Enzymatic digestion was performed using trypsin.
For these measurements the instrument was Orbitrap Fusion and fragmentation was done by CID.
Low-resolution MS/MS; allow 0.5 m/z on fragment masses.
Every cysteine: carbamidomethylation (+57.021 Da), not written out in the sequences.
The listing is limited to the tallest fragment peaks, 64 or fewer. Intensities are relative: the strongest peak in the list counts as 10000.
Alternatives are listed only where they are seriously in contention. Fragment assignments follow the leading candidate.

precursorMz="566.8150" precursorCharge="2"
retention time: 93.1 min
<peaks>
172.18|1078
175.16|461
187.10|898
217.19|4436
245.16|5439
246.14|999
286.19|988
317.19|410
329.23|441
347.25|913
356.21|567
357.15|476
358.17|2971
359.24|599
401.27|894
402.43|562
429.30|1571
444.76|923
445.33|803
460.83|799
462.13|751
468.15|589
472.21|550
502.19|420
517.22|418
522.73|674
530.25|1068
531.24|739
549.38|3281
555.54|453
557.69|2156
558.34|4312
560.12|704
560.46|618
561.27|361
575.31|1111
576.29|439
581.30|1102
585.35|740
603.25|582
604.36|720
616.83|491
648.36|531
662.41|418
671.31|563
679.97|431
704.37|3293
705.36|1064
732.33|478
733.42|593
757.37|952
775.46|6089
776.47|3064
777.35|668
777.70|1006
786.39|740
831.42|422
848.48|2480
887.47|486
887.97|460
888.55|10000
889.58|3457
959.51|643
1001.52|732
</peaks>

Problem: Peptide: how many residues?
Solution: Residue count: 10.

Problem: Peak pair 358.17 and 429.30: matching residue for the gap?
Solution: A residue mass of 71.04, that of alanine (A), matches the observed gap of 71.13.

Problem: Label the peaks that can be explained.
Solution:
ion	m/z
y3+ +SLK	347.25
y4+ +D	462.13
y5+ +I	575.31
y6+ +E	704.37
y7+ +A	775.46
y8+ +L	888.55
y8++	444.76
y9+ +L	1001.52
b2+ +ML	245.16
b3+ +L	358.17
b4+ +A	429.30
b6+ +EI	671.31
b7+ +D	786.39
y3-H2O+	329.23
y7-H2O+	757.37
a2+	217.19
a4+	401.27
prec-H2O++	557.69
b3+ M+1	359.24
y5+ M+1	576.29
y6+ M+1	705.36
y7+ M+1	776.47
y8+ M+1	889.58

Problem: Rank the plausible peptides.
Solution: MLLAEIDSLK
Estimated confidence: confident, 99%

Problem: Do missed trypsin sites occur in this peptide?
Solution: There are none.

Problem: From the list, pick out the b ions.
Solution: b2, b3, b4, b6 and b7.